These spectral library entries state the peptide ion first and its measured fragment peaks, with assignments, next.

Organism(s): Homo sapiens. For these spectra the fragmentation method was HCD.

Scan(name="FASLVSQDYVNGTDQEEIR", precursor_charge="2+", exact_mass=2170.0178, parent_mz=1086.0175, peak_list={
    173.128: (8, "internal-SL-28"),
    175.119: (17, "y(1)"),
    191.117: (8, "a(2)"),
    201.122: (12, "internal-SL"),
    209.128: 9,
    219.113: (22, "b(2)"),
    227.102: 8,
    254.149: 8,
    288.133: (36, "b(3)-18"),
    288.202: (19, "y(2)"),
    300.190: (8, "internal-SLV"),
    306.144: (36, "b(3)"),
    310.175: 8,
    316.113: 8,
    371.228: (11, "internal-ASLV"),
    373.217: 18,
    391.232: (20, "a(4)"),
    401.217: (40, "b(4)-18"),
    417.245: (13, "y(3)"),
    419.226: (21, "b(4)"),
    429.249: 7,
    473.278: 7,
    479.237: 9,
    490.303: (14, "a(5)"),
    500.284: (8, "b(5)-18"),
    518.297: (15, "b(5)"),
    538.283: 7,
    546.288: (10, "y(4)"),
    570.297: 11,
    593.259: 8,
    674.345: (35, "y(5)"),
    707.357: 14,
    734.843: 13,
    787.423: 9,
    789.370: (17, "y(6)"),
    848.411: (7, "b(8)"),
    874.424: 10,
    890.422: (8, "y(7)"),
    909.444: 10,
    947.439: (44, "y(8)"),
    950.118: 7,
    950.449: 10,
    984.511: 12,
    985.491: 9,
    989.454: 7,
    1044.457: (15, "y(9)-17"),
    1061.484: (75, "y(9)"),
    1146.553: 9,
    1160.550: (45, "y(10)"),
    1257.569: 9,
    1323.611: (36, "y(11)"),
    1438.644: (41, "y(12)"),
    1468.688: 11,
    1489.727: 8,
    1493.716: 41,
    1549.664: (12, "y(13)-17"),
    1550.687: 9,
    1566.680: (21, "y(13)"),
    1568.714: 12,
    1631.716: 7,
    1632.697: 13,
    1636.702: (17, "y(14)-17"),
    1653.732: (100, "y(14)"),
    1752.794: (30, "y(15)")
})
P(correct): 0.99

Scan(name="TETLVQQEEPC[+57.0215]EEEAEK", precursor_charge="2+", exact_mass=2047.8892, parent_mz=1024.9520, peak_list={
    147.113: (6, "y(1)"),
    187.144: (6, "internal-TL-28"),
    203.102: (8, "a(2)"),
    213.087: (5, "b(2)-18"),
    215.139: (15, "internal-TL"),
    228.134: (5, "internal-VQ"),
    231.097: (30, "b(2)"),
    240.097: 5,
    257.124: (6, "internal-QQ"),
    259.092: (3, "internal-EE"),
    276.155: (5, "y(2)"),
    296.196: (3, "internal-TLV-18"),
    314.134: (38, "b(3)-18"),
    314.207: (8, "internal-TLV"),
    332.145: (45, "b(3)"),
    347.193: (11, "y(3)"),
    369.137: 5,
    387.135: (5, "internal-EPC[+57.0215]"),
    397.244: 4,
    399.223: 10,
    401.201: 3,
    409.207: 6,
    417.233: (9, "a(4)"),
    427.217: (49, "b(4)-18"),
    442.264: (3, "internal-TLVQ"),
    445.228: (31, "b(4)"),
    476.235: (11, "y(4)"),
    498.178: 5,
    499.282: 4,
    508.275: 7,
    515.210: (3, "internal-QQEE"),
    516.178: (7, "internal-EEPC[+57.0215]"),
    516.301: (9, "a(5)"),
    526.289: (19, "b(5)-18"),
    544.298: (21, "b(5)"),
    605.278: (11, "y(5)"),
    645.218: (9, "internal-PC[+57.0215]EEE"),
    654.345: (7, "b(6)-18"),
    655.338: 5,
    672.355: (5, "b(6)"),
    716.257: (6, "internal-PC[+57.0215]EEEA"),
    734.313: (4, "y(6)"),
    744.299: (7, "y(12)-18^2"),
    753.813: 4,
    845.294: 8,
    894.348: (3, "y(7)"),
    973.386: (4, "y(8)-18"),
    974.371: (4, "y(8)-17"),
    991.402: (100, "y(8)"),
    1058.488: 3,
    1102.433: (10, "y(9)-18"),
    1120.442: (30, "y(9)"),
    1231.463: 10,
    1249.490: (35, "y(10)"),
    1359.531: (6, "y(11)-18"),
    1360.527: (28, "y(11)-17"),
    1361.513: 21,
    1377.545: (25, "y(11)"),
    1470.566: 6,
    1487.594: (13, "y(12)-18"),
    1488.576: (40, "y(12)-17"),
    1505.601: (37, "y(12)"),
    1604.670: (22, "y(13)"),
    1718.754: 3
})
P(correct): 0.99

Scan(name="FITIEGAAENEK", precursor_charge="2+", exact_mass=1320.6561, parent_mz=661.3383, peak_list={
    116.273: 1,
    117.326: 1,
    119.842: 2,
    120.074: 3,
    120.081: (55, "Imm-F"),
    129.103: (3, "y(1)-18"),
    153.020: 1,
    157.061: 2,
    174.087: 4,
    187.145: (41, "internal-IT-28"),
    202.084: 4,
    215.140: (22, "internal-IT"),
    228.213: 2,
    233.166: (100, "a(2)"),
    243.135: (2, "internal-IE"),
    244.093: (3, "internal-EN"),
    261.161: (44, "b(2)"),
    276.157: (2, "y(2)"),
    297.157: 4,
    304.271: 2,
    315.167: 4,
    318.183: 3,
    329.145: (3, "internal-EGAA"),
    344.199: (36, "b(3)-18"),
    362.209: (34, "b(3)"),
    373.174: (6, "y(3)-17"),
    390.199: (22, "y(3)"),
    429.285: 5,
    457.285: (6, "b(4)-18"),
    485.034: 2,
    491.259: 3,
    519.242: (10, "y(4)"),
    590.278: (15, "y(5)"),
    626.299: 4,
    701.281: 4,
    718.338: (78, "y(7)"),
    730.753: 3,
    829.373: (22, "y(8)-18"),
    830.364: 5,
    847.382: (95, "y(8)"),
    876.391: 9,
    877.379: 3,
    960.466: (32, "y(9)"),
    1020.483: 4,
    1043.493: 5,
    1061.515: (99, "y(10)"),
    1061.731: 6,
    1265.299: 3
})
P(correct): 0.99